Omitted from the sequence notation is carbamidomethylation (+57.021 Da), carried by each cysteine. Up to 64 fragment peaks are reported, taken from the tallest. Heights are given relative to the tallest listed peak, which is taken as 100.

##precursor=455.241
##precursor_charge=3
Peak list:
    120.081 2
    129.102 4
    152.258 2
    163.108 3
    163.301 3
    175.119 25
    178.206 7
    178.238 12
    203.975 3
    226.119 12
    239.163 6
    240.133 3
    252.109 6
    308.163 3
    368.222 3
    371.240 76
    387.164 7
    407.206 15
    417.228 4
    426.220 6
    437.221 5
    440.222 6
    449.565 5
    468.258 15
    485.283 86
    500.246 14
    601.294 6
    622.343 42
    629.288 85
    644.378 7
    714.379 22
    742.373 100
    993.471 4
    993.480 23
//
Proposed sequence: DRDLELHNPVR
Confidence: 99%
Modifications: none
Calculated monoisotopic mass: 1362.7004 Da
Share of listed intensity explained: 80%
From protein: DmX-like protein 2 isoform X1 (LOC113503468, A0A7E5WLM7)
Organism: Trichoplusia ni
Precursor neutral mass: 1362.701 Da
Assignments: b6 742.373 | y4 485.283 | b5 629.288 | y3 371.240 | y5 622.343 | y1 175.119 | a6 714.379 | y4-NH3 468.258 | b4 500.246 | b3 387.164 | b7 2+ 440.222 | int HN 252.109 | a5 601.294 | p-NH3 3+ 449.565 | b8 993.471

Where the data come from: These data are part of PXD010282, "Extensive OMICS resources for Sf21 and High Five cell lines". The study's record names Spodoptera frugiperda and Trichoplusia ni. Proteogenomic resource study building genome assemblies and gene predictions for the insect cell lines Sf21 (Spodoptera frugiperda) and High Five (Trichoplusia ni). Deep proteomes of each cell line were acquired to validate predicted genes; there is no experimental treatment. Recorded for this sample: strain: High Five; material: cells; extract: tryptic peptides, high pH reversed-phase prefractionated; method: MaxQuant Andromeda peak list, HCD FTMS. The proteins had been digested by trypsin. Charge deconvolution was applied to those fragments whose charge was readable.